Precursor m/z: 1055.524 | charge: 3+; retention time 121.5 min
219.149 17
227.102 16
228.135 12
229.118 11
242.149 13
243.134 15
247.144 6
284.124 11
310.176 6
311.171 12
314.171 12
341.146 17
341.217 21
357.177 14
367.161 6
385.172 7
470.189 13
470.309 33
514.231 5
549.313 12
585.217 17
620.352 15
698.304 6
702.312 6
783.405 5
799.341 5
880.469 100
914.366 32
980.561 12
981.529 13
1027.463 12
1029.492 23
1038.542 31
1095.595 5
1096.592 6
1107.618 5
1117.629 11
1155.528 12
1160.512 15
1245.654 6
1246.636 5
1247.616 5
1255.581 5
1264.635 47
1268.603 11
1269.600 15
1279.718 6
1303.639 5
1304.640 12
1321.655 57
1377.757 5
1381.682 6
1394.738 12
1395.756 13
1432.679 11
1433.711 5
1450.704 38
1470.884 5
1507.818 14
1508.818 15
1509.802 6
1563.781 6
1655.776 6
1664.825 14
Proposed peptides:
1. VFPNEEDLTDLQVTIEGPEGTPYAGGLFR: 90%
Theoretical neutral mass: 3163.5350 Da | Explained intensity: 62% | Cleavages seen: 11 of 28 | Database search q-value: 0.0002 | Organism: Homo sapiens | Order not fixed by the main ion series: V1-F2, P3-D10, L11-V13, P18-E19, G20-T21, P22-Y23, G25-R29
Peak labels: 549.313 -> y5+; 620.352 -> y6+; 880.469 -> y8+; 1038.542 -> y10+; 1264.635 -> y12+; 1321.655 -> y13+; 1450.704 -> y14+; 1563.781 -> y15+; 1664.825 -> y16+; 247.144 -> b2+; 1160.512 -> b10+; 1247.616 -> y12-NH3+; 1303.639 -> y13-H2O+; 1304.640 -> y13-NH3+; 1432.679 -> y14-H2O+; 1255.581 -> b11-H2O+; 219.149 -> a2+; 227.102 -> int. PE; 228.135 -> int. QV; 229.118 -> int. DL; 242.149 -> int. LQ; 243.134 -> int. IE; 284.124 -> int. EGP; 341.146 -> int. PNE; 341.217 -> int. LQV; 357.177 -> int. DLQ; 385.172 -> int. PEGT; 470.189 -> int. PNEE; 585.217 -> int. PNEED; 698.304 -> int. PNEEDL

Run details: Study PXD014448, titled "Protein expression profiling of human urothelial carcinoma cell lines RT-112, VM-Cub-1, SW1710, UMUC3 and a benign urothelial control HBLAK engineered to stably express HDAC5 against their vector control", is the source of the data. The material is from Homo sapiens. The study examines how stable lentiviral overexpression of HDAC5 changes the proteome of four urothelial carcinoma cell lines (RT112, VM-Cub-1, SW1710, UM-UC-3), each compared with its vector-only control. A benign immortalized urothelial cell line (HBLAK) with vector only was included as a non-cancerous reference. Sample details: strain: UM-UC-3; material: cultured cells; genotype: empty vector control; health: urothelial carcinoma; medium: DMEM GlutaMAX with 10% fetal calf serum. The peptides result from digestion with trypsin. Instrument: Q Exactive (fragmentation by HCD).